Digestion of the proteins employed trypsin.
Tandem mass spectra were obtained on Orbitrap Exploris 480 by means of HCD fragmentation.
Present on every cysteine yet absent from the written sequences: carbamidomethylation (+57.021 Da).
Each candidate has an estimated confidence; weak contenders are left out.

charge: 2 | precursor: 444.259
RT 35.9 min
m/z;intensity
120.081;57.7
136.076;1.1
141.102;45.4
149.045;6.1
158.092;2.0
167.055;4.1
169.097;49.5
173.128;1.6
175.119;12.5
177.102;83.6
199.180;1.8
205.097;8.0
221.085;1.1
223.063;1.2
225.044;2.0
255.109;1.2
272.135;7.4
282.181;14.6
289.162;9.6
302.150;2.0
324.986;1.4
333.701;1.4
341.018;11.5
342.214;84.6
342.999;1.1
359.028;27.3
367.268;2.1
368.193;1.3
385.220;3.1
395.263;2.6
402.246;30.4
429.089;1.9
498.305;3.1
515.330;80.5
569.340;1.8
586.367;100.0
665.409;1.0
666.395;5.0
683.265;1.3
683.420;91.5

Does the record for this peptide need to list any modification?
Nope.

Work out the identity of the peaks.
586.367 -> y5, 683.420 -> y6, 342.214 -> y6^2, 177.102 -> a2, 515.330 -> y4, 120.081 -> immonium F, 169.097 -> int PA, 141.102 -> int PA-CO, 402.246 -> y3, 282.181 -> int PAL, 175.119 -> y1, 289.162 -> y2, 205.097 -> b2, 272.135 -> y2-NH3, 666.395 -> y6-NH3, 498.305 -> y4-NH3, 385.220 -> y3-NH3, 395.263 -> int PALI, 302.150 -> b3, 158.092 -> y1-NH3, 569.340 -> y5-NH3, 333.701 -> y6-NH3^2

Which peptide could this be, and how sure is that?
GFPALINR (0.99)

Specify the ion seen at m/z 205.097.
That peak, m/z 205.097, is b2: the first 2 residues (GF), charge 1+.

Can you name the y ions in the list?
y1, y2, y3, y4, y5 and y6.

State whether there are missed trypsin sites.
None were missed.

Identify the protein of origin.
Maltase-glucoamylase (MGAM, O43451), residues 1297 to 1304.